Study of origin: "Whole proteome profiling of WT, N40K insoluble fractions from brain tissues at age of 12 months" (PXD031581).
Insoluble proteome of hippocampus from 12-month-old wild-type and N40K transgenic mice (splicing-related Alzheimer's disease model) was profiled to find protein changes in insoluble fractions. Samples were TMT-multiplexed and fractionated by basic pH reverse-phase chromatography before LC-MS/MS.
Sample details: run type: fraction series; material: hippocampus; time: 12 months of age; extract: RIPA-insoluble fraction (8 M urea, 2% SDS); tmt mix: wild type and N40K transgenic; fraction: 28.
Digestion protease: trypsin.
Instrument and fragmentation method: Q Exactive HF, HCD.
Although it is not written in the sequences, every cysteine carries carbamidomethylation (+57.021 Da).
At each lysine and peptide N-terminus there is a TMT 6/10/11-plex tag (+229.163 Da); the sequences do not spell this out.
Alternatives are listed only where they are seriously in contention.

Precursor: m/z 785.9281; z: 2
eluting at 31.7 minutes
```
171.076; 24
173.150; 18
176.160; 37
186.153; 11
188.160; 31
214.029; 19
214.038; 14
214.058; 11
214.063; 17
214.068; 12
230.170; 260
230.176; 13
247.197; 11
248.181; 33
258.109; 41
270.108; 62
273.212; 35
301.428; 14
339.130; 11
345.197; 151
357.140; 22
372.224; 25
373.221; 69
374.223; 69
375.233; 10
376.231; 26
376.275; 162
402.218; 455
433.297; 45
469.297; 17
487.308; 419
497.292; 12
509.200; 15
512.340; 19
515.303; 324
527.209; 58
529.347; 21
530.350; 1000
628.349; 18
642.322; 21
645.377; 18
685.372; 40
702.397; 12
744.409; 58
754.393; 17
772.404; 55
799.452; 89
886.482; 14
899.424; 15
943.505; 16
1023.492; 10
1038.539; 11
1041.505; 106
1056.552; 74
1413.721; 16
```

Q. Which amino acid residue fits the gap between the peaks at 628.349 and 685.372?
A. Here the gap is 57.023, a match for glycine (G) with its residue mass of 57.021.

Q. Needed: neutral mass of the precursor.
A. 1569.842 Da, which is the difference m/z − 1.00728 multiplied by 2.

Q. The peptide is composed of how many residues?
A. 12 residues long.

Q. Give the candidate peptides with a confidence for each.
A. DGIP(+15.99)GSPGDPGK (prob. 90%)

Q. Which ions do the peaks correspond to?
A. y3+ 530.350, b2+ 402.218, a3+ 487.308, b3+ 515.303, cleaved tag 230.170, y1+ 376.275, b1+ 345.197, b9+ 1041.505, y6+ 799.452, y9+ 1056.552, a2+ 374.223, int. PGD 270.108, a6+ 744.409, int. P(+15.99)GSPGD 527.209, b6+ 772.404, y2+ 433.297, int. P(+15.99)GS 258.109, b5+ 685.372, int. P(+15.99)G 171.076, int. SPGD 357.140, y3-H2O+ 512.340, b4+ 628.349, y4+ 645.377, b6-H2O+ 754.393, y8+ 943.505, y7+ 886.482, y5+ 702.397, b3-H2O+ 497.292, y9-H2O+ 1038.539, b9-H2O+ 1023.492

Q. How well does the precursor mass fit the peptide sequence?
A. The calculated m/z equals 785.9275; accordingly, the error equals +0.8 ppm.

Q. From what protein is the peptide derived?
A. Collagen alpha-3(VI) chain (Col6a3, E9PWQ3), residues 2182 to 2193.